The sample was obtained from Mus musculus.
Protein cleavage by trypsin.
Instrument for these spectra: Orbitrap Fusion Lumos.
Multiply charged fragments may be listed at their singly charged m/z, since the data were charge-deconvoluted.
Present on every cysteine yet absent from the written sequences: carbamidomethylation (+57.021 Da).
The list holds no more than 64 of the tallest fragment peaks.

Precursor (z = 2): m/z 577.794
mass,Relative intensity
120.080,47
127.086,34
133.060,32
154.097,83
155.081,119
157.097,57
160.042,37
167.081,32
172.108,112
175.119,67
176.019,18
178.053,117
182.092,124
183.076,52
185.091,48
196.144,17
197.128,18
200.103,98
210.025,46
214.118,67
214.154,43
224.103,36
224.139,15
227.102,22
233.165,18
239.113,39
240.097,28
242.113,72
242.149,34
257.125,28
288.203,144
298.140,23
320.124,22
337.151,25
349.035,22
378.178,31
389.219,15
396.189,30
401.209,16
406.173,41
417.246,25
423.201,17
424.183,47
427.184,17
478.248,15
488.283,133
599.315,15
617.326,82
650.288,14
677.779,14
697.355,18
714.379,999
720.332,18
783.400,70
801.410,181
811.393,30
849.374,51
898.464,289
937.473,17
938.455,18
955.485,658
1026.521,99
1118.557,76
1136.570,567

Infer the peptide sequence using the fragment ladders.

With a charge of 2+, the precursor at m/z 577.794 amounts to 1153.573 Da as a neutral molecule.

y ions in order from the C-terminus, measured from water plus a proton (19.018):
y1 175.119: +156.101 = R
y2 288.203: +113.084 = L/I
y3 417.246: +129.043 = E
y4 488.283: +71.037 = A
y5 617.326: +129.043 = E
y6 714.379: +97.053 = P
y7 801.410: +87.031 = S
y8 898.464: +97.054 = P
y9 955.485: +57.021 = G
y10 1026.521: +71.036 = A
From the final y ion to the whole peptide (MH+): 128.06 = Q

We read the b series from the N-terminus, starting from a proton (1.007):
b2 200.103: +199.096 = tentatively A + Q, order unknown
b3 257.125: +57.022 = G

The peptide that matches is QAGPSPEAELR, with a calculated mass of 1153.573 Da. The ladders do not distinguish L from I.

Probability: 99%
Fragment matches: 127.086 is internal GP-CO, 155.081 is internal GP, 157.097 is internal PS-CO, 167.081 is internal PS-H2O, 172.108 is a2, 175.119 is y1, 182.092 is b2-H2O, 183.076 is b2-NH3, 185.091 is internal PS, 200.103 is b2, 224.103 is internal GPS-H2O, 227.102 is internal PE, 239.113 is b3-H2O, 240.097 is b3-NH3, 242.113 is internal GPS, 257.125 is b3, 288.203 is y2, 298.140 is internal PEA, 337.151 is b4-NH3, 401.209 is y7++, 417.246 is y3, 423.201 is b5-H2O, 424.183 is b5-NH3, 427.184 is internal PEAE, 478.248 is y9++, 488.283 is y4, 599.315 is y5-H2O, 617.326 is y5, 697.355 is y6-NH3, 714.379 is y6, 720.332 is b8-H2O, 783.400 is y7-H2O, 801.410 is y7, 849.374 is b9-H2O, 898.464 is y8, 937.473 is y9-H2O, 938.455 is y9-NH3, 955.485 is y9, 1026.521 is y10